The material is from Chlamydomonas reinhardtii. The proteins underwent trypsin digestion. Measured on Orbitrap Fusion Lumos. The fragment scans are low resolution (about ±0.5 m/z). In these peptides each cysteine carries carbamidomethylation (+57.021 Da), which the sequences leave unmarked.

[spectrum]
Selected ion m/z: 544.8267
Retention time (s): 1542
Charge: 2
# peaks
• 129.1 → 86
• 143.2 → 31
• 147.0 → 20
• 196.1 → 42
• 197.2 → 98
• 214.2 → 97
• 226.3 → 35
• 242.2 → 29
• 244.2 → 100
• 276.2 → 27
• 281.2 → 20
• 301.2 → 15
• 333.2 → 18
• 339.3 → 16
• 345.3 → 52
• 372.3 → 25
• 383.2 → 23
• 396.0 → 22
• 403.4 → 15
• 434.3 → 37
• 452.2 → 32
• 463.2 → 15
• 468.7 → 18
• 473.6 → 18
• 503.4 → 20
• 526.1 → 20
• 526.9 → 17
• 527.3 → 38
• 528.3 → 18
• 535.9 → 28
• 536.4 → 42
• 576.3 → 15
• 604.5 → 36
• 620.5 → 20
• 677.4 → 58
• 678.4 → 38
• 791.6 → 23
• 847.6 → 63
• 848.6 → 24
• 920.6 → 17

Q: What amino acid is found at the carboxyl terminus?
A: Lysine, K.

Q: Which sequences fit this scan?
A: QIGLGFKTPK
ID confidence: 0.99

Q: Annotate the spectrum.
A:
y2	244.2
y3	345.3
y5	620.5
y6	677.4
y6^2+	339.3
y7^2+	396.0
y8	847.6
b2	242.2
y1-18	129.1
y2-18	226.3
b3-18	281.2
b5-17	452.2
a2	214.2
prec-18^2+	535.9
y8 M+1	848.6